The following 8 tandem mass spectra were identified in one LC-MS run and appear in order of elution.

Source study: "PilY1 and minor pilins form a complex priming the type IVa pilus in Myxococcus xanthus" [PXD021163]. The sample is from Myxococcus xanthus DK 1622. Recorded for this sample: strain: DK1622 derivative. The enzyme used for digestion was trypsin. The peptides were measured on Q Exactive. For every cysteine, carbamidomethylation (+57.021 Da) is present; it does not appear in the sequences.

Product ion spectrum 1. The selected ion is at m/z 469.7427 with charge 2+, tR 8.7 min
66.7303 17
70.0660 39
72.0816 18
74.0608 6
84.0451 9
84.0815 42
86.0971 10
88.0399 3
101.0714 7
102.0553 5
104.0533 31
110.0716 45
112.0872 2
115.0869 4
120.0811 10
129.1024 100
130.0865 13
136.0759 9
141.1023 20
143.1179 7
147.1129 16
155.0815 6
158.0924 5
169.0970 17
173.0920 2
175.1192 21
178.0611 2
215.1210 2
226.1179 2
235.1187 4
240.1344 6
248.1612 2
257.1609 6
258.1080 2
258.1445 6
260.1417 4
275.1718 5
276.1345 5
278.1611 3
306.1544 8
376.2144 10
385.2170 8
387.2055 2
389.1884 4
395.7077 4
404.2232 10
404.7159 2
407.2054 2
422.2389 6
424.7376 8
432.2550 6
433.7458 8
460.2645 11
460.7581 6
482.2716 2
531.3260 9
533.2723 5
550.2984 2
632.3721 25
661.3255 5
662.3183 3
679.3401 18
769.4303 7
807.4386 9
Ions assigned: y1 at 147.1129, y2 at 275.1718, y3 at 422.2389, y4 at 550.2984, y5 at 679.3401, y6 at 807.4386, y6^2 at 404.2232, b2 at 260.1417, b3 at 389.1884, y1-H2O at 129.1024, y1-NH3 at 130.0865, y2-H2O at 257.1609, y2-NH3 at 258.1445, y4-NH3 at 533.2723, y5-H2O at 661.3255, y5-NH3 at 662.3183, y6-NH3^2 at 395.7077, immonium E-H2O at 84.0451, immonium K-NH3 at 84.0815, immonium Q at 101.0714, immonium E at 102.0553, immonium M at 104.0533, immonium F at 120.0811
Shortlist:
1. MKEQFQK (99%)
Intensity explained: 46% | Protein: Uncharacterized protein (MXAN_6757, Q1CXJ9)

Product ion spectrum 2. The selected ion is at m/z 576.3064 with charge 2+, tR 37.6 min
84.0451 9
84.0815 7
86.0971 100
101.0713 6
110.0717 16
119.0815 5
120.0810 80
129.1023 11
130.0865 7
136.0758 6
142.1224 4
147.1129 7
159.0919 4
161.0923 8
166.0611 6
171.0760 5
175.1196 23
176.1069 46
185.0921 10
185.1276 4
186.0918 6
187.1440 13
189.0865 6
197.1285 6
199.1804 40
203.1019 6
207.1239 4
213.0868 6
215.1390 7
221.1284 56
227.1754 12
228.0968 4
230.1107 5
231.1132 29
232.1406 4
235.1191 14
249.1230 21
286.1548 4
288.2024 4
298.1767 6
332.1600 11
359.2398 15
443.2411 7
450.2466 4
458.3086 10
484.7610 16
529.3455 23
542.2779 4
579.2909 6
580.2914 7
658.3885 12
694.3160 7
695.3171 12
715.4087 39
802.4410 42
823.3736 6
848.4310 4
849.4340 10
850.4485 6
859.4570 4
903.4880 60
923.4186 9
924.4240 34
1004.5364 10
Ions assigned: y1 at 175.1196, y2 at 288.2024, y3 at 359.2398, y4 at 458.3086, y5 at 529.3455, y6 at 658.3885, y7 at 715.4087, y8 at 802.4410, y9 at 903.4880, y10 at 1004.5364, b2 at 249.1230, y9-H2O^2 at 443.2411, b2-H2O at 231.1132, b3-H2O at 332.1600, a2 at 221.1284, int TS-CO at 161.0923, int TS-H2O at 171.0760, int TT-H2O at 185.0921, int AL at 185.1276, int TS at 189.0865, int TT at 203.1019, immonium E-H2O at 84.0451, immonium L/I at 86.0971, immonium F at 120.0810
Shortlist:
1. FTTSGEAVALR (99%)
Intensity explained: 61% | Protein: DNA repair protein (MXAN_3572, Q1D6G1)

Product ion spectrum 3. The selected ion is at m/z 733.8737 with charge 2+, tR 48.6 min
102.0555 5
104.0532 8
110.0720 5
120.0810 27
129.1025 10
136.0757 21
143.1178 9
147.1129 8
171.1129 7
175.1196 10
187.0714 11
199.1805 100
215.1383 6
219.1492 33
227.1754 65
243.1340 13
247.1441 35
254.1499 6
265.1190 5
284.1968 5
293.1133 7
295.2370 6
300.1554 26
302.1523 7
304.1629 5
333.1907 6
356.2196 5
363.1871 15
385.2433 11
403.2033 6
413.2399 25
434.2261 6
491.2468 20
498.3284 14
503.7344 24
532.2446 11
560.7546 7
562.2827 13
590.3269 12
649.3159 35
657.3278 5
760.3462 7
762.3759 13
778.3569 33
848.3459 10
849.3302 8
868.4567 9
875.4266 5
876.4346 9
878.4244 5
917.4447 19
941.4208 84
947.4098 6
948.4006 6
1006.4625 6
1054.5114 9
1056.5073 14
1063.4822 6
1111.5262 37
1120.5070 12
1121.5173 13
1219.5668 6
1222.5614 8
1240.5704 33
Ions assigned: y1 at 147.1129, y3 at 363.1871, y4 at 434.2261, y5 at 491.2468, y6 at 562.2827, y7 at 649.3159, y8 at 778.3569, y9 at 941.4208, y10 at 1054.5114, y11 at 1111.5262, y12 at 1240.5704, b2 at 227.1754, b3 at 356.2196, b4 at 413.2399, y1-H2O at 129.1025, y8-H2O at 760.3462, y12-H2O at 1222.5614, a2 at 199.1805, a4 at 385.2433, int GI-CO at 143.1178, int GI at 171.1129, int EG at 187.0714, int LE-CO at 215.1383, int LE at 243.1340, int YE-CO at 265.1190, int YE at 293.1133, int LEG at 300.1554, immonium E at 102.0555, immonium Y at 136.0757
Shortlist:
1. LLEGIYESAGASEK (99%)
Intensity explained: 63% | Protein: Adventurous gliding motility protein AgmK (agmK, Q1D2V1)

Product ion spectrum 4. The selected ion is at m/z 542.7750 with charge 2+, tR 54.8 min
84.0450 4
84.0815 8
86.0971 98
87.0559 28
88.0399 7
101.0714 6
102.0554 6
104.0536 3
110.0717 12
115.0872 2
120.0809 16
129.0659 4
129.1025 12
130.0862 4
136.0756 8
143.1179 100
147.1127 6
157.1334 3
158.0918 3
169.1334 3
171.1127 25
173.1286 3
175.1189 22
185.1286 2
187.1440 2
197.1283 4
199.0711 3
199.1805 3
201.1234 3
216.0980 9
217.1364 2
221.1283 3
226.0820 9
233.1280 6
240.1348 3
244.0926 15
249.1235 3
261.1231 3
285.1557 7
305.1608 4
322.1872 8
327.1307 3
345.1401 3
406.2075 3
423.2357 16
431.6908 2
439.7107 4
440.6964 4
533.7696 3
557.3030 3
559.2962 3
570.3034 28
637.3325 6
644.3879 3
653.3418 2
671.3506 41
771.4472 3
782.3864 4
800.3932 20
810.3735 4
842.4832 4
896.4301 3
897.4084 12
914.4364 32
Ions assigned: y1 at 175.1189, y2 at 322.1872, y3 at 423.2357, y4 at 570.3034, y5 at 671.3506, y6 at 800.3932, y7 at 914.4364, b2 at 171.1127, b3 at 285.1557, y1-NH3 at 158.0918, y2-NH3 at 305.1608, y3-NH3 at 406.2075, y5-H2O at 653.3418, y6-H2O at 782.3864, y7-H2O at 896.4301, y7-NH3 at 897.4084, a2 at 143.1179, parent-H2O^2 at 533.7696, int NE-CO at 216.0980, int TF-CO at 221.1283, int NE-H2O at 226.0820, int NE at 244.0926, int TF at 249.1235, int NET-H2O at 327.1307, int NET at 345.1401, immonium E-H2O at 84.0450, immonium L/I at 86.0971, immonium N at 87.0559, immonium E at 102.0554, immonium F at 120.0809
Shortlist:
1. GLNETFTFR (99%)
Intensity explained: 78% | Protein: Peptidase M1 membrane alanine aminopeptidase domain-containing protein (MXAN_3159, Q1D7L1)

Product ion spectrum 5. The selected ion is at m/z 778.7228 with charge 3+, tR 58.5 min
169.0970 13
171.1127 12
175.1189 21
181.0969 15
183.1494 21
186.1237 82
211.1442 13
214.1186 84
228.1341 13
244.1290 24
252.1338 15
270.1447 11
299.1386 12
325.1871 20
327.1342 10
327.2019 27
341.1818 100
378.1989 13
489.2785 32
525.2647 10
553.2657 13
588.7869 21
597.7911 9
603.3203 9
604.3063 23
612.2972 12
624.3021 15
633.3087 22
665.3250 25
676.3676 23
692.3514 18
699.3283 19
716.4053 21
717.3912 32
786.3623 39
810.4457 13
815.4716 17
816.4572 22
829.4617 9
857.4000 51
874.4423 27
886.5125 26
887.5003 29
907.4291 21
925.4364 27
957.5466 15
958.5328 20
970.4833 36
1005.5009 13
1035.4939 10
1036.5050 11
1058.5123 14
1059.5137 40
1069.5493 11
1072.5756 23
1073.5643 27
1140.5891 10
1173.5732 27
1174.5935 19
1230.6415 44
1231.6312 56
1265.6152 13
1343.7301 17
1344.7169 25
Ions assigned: y4 at 378.1989, y5 at 525.2647, y6 at 612.2972, y7 at 699.3283, y8 at 786.3623, y9 at 857.4000, y10 at 970.4833, y11 at 1069.5493, y12 at 1140.5891, b10 at 925.4364, b13^2 at 597.7911, b14 at 1265.6152, b14^2 at 633.3087, y2-H2O at 186.1237, b10-H2O at 907.4291, b12-H2O^2 at 553.2657, b13-H2O^2 at 588.7869, b14-H2O^2 at 624.3021, int TAA at 244.1290, int APT-H2O at 252.1338, int APT at 270.1447, int APTA at 341.1818
Shortlist:
1. TAHLGDTASAPTAAVLASSSFSSGK (90%)
Intensity explained: 38% | Protein: Uncharacterized protein (MXAN_1366, Q1DCK0)

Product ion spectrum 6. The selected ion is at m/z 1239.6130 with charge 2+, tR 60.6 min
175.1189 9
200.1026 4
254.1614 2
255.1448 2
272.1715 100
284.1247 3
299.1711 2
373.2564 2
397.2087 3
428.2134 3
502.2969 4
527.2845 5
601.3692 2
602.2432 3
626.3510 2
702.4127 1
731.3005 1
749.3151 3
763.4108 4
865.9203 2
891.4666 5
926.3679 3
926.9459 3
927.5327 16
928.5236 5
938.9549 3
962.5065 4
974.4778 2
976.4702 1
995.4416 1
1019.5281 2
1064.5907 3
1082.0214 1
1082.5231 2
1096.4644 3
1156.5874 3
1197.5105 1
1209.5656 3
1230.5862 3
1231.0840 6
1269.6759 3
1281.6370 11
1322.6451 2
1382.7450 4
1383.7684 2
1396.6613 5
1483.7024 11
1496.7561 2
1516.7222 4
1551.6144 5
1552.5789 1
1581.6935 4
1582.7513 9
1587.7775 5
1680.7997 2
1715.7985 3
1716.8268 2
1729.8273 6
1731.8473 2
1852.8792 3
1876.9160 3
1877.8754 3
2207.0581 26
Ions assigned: y1 at 175.1189, y2 at 272.1715, y7 at 926.3679, y9 at 1096.4644, y10 at 1209.5656, y11 at 1322.6451, y13 at 1516.7222, y14 at 1587.7775, y15 at 1715.7985, y16 at 1852.8792, y16^2 at 926.9459, y17^2 at 976.4702, b2 at 200.1026, b3 at 299.1711, b4 at 428.2134, b5 at 527.2845, b6 at 626.3510, b7 at 763.4108, b8 at 891.4666, b9 at 962.5065, b10 at 1019.5281, b11 at 1156.5874, b12 at 1269.6759, b13 at 1382.7450, b20 at 2207.0581, y2-H2O at 254.1614, y2-NH3 at 255.1448, y19-NH3^2 at 1082.0214, y19-NH3^2 iso1 at 1082.5231
Shortlist:
1. AQVEVVHQAGHLLGLSYCEDPR (99%)
Intensity explained: 62% | Protein: Peptidase M54 (MXAN_0282, Q1DFL1)

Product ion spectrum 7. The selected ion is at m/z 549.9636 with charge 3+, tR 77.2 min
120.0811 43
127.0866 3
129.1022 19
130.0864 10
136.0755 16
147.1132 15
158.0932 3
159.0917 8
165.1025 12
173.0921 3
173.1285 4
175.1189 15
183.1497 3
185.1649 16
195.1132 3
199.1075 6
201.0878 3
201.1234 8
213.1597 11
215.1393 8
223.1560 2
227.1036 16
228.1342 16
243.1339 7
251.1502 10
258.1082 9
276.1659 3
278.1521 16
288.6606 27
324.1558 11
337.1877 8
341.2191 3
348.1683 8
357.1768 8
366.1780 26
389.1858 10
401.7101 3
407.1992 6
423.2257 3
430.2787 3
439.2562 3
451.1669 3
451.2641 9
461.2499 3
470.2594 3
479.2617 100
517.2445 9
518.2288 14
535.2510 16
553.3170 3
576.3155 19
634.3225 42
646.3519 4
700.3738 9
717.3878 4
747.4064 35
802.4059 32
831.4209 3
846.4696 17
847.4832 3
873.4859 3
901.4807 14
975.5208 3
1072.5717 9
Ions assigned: y1 at 147.1132, y2 at 278.1521, y3 at 407.1992, y4 at 535.2510, y5 at 634.3225, y6 at 747.4064, y7 at 846.4696, y8 at 975.5208, y9 at 1072.5717, b2 at 251.1502, b3 at 366.1780, b4 at 479.2617, b5 at 576.3155, b5^2 at 288.6606, b6^2 at 337.1877, b7 at 802.4059, b7^2 at 401.7101, b8 at 901.4807, y1-H2O at 129.1022, y1-NH3 at 130.0864, y3-H2O at 389.1858, y4-H2O at 517.2445, y4-NH3 at 518.2288, b3-H2O at 348.1683, b4-H2O at 461.2499, a2 at 223.1560, a4 at 451.2641, a8 at 873.4859, int VL-CO at 185.1649, int PP at 195.1132, int PE-CO at 199.1075, int VL at 213.1597, int PE at 227.1036, int VQ at 228.1342, int QE at 258.1082, int PPE at 324.1558, int LVQ at 341.2191, int VQE at 357.1768, int DLPP at 423.2257, int LDLP at 439.2562, int LVQE at 470.2594
Shortlist:
1. HLDLPPEVLVQEMK (99%)
Intensity explained: 78% | Protein: Glycine--tRNA ligase beta subunit (glyS, Q1D7R9)

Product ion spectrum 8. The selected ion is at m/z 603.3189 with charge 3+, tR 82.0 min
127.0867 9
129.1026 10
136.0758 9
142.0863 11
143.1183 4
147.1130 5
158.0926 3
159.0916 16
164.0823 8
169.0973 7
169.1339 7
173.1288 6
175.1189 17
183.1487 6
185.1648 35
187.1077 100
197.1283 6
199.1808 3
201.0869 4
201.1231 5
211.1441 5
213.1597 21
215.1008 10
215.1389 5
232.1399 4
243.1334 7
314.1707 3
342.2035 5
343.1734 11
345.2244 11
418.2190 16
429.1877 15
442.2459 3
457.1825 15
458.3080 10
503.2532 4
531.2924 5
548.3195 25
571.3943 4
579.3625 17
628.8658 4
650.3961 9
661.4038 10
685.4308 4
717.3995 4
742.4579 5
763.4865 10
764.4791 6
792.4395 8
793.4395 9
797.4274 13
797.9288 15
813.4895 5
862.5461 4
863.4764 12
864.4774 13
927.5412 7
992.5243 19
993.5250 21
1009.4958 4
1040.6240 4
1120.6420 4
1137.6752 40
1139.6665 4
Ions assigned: y1 at 175.1189, y2 at 232.1399, y3 at 345.2244, y4 at 458.3080, y5 at 571.3943, y6 at 685.4308, y7 at 742.4579, y8 at 813.4895, y9 at 927.5412, y10 at 1040.6240, y11 at 1137.6752, y15^2 at 797.4274, b2 at 215.1008, y1-NH3 at 158.0926, y11-NH3 at 1120.6420, a2 at 187.1077, int DGFH at 457.1825, y15^2 iso1 at 797.9288
Shortlist:
1. DVDGFHPLNAGNLLLGR (99%)
Intensity explained: 39% | Protein: Bifunctional protein FolD 2 (folD2, Q1D7Y2)
Probable second peptide in the scan: VLEAMLPYLR [z=2] - b2 at 213.1597, b3 at 342.2035, y4 at 548.3195, y5 at 661.4038, y6 at 792.4395, y7 at 863.4764, y8 at 992.5243